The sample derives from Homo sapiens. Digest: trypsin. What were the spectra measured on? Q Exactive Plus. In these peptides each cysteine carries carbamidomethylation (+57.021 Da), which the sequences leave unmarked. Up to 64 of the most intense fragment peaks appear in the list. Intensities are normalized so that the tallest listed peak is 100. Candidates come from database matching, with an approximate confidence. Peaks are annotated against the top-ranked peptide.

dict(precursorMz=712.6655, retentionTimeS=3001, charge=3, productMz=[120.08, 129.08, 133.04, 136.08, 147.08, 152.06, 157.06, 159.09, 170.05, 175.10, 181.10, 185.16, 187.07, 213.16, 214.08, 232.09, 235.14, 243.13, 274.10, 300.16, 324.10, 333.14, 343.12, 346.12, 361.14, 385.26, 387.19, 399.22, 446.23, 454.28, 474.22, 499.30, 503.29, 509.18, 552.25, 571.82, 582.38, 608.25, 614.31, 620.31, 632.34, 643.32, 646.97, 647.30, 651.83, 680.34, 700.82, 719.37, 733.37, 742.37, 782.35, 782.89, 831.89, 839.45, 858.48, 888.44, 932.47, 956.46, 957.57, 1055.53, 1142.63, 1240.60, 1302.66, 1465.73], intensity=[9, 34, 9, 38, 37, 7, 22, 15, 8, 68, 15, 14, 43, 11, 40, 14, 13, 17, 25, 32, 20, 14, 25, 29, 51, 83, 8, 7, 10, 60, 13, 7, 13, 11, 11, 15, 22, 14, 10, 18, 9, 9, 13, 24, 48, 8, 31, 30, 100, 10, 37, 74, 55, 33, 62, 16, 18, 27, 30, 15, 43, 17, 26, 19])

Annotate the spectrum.
385.26 -> y3 +PLR; 552.25 -> y4 +S[+79.9663]; 956.46 -> y7 +FEK; 1055.53 -> y8 +V; 1240.60 -> y10 +GQ; 700.82 -> y11²⁺ +C; 782.35 -> y12²⁺ +Y; 831.89 -> y13²⁺ +V; 888.44 -> y14²⁺ +I; 232.09 -> b3 +SSG; 361.14 -> b4 +E; 474.22 -> b5 +I; 454.28 -> y4-H3PO4; 582.38 -> y5-H3PO4; 858.48 -> y7-H3PO4; 1142.63 -> y10-H3PO4; 571.82 -> y10-H3PO4²⁺; 1302.66 -> y11-H3PO4; 651.83 -> y11-H3PO4²⁺; 1465.73 -> y12-H3PO4; 733.37 -> y12-H3PO4²⁺; 782.89 -> y13-H3PO4²⁺; 839.45 -> y14-H3PO4²⁺; 932.47 -> y16-H3PO4²⁺; 157.06 -> b2-H2O; 214.08 -> b3-H2O; 343.12 -> b4-H2O; 147.08 -> a2; 333.14 -> a4; 185.16 -> int(IV-CO); 187.07 -> int(GE); 213.16 -> int(IV); 243.13 -> int(EI); 274.10 -> int(SGE); 300.16 -> int(GEI); 324.10 -> int(YC); 346.12 -> int(CGQ); 387.19 -> int(SGEI); 399.22 -> int(GEIV); 509.18 -> int(YCGQ); 120.08 -> immonium F; 133.04 -> immonium C(cam); 136.08 -> immonium Y

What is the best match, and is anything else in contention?
SSGEIVYCGQVFEKS[+79.9663]PLR
Estimated confidence: 0.99

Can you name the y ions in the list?
y3, y4, y7, y8, y10, y11, y12, y13 and y14.

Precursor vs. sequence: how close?
The calculated value is m/z 712.6659, and the resulting error is -0.6 ppm.